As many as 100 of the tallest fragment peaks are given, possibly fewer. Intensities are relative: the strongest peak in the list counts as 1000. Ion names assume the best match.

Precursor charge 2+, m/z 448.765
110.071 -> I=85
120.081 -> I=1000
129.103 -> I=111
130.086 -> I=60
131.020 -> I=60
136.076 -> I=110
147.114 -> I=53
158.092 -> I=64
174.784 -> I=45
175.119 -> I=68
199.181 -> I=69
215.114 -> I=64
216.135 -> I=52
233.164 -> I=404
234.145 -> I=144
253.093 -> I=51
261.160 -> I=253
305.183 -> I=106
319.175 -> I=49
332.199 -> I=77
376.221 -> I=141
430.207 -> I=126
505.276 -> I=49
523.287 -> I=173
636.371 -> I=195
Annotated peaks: 147.114 (y(1)), 523.287 (y(4)), 261.160 (b(2)), 636.371 (b(5)), 129.103 (y(1)-H2O), 130.086 (y(1)-NH3), 505.276 (y(4)-H2O), 233.164 (a(2)), 376.221 (int. IVY), 120.081 (immonium F), 136.076 (immonium Y)
Candidate: FIIVYNK 95%
Monoisotopic mass: 895.5167 Da
Explained intensity: 71%
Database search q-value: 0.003
Protein: Tubulin polyglutamylase TTLL5 (TTLL5, Q6EMB2)
Taxon: Homo sapiens
Specificity: one end was not made by the enzyme
Stretches of unproven order: F1-I2, V4-Y5

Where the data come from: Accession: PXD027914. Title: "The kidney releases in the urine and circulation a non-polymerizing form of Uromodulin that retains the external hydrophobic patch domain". Source organism: Homo sapiens. Conditions of this sample: material: urine; method: Orbitrap Exploris 480, FAIMS 3 compensation voltages, 180 min gradient. Digestion enzyme: trypsin. Ions fragmented via HCD.